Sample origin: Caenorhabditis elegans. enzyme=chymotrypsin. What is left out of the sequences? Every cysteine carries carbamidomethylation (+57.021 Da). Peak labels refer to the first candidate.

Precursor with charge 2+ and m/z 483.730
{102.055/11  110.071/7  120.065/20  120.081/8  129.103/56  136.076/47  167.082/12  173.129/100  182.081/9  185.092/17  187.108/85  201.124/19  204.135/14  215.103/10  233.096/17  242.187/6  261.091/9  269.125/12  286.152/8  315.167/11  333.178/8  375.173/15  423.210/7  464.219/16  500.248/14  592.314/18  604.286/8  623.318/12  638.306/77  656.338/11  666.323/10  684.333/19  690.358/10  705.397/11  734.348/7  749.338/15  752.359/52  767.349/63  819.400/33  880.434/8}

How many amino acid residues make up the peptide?
It has 8 residues.

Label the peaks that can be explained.
120.065 y1 +T, 623.318 y5, 752.359 y6 +E, 215.103 b2 +DV, 500.248 b4 +ER, 684.333 b6 +PS, 102.055 y1-H2O, 734.348 y6-H2O, 666.323 b6-H2O, 187.108 a2, 656.338 a6, 136.076 imm Y

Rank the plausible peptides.
DVERPSYT 0.99